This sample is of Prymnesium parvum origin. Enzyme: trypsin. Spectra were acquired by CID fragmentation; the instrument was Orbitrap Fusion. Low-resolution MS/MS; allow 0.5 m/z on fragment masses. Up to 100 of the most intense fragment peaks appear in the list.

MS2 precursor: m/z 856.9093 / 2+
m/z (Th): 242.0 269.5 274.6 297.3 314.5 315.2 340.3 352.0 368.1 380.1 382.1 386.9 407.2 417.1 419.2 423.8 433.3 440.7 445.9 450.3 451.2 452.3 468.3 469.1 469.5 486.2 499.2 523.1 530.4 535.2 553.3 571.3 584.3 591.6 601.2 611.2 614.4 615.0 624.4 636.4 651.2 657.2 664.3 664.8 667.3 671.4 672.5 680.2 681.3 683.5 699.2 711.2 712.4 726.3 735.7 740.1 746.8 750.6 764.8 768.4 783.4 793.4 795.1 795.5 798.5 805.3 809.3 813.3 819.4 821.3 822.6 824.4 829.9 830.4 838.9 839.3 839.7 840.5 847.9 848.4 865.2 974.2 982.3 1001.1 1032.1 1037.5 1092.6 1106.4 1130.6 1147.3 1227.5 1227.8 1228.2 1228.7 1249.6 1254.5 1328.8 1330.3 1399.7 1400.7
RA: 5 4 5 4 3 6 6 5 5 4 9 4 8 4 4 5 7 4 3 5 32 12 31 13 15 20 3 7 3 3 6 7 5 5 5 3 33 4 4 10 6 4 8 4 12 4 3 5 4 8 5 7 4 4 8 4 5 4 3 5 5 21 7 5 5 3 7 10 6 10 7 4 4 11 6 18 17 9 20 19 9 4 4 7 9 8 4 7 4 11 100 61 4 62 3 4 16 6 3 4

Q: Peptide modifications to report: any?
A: No, none.

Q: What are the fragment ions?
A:
1227.5	y13
614.4	y13(2+)
468.3	b6-H2O
486.2	b6
847.9	prec-H2O(2+)
1328.8	y14
830.4	b10-H2O
821.3	y18(2+)
636.4	y6
865.2	y9
315.2	y3-H2O
680.2	b8
368.1	b5-NH3
297.3	b4-NH3
1130.6	y12
1399.7	y15

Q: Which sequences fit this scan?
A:
- ANGAATPPPAASASTDASR	0.99

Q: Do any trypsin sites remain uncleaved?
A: Zero.

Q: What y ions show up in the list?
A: y6, y9, y12, y13, y14, y15 and y18.

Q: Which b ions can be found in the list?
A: b6 and b8.

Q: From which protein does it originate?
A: Rab-GAP TBC domain-containing protein (AB1Y20_013312, A0AB34ILA9), residues 93 to 111.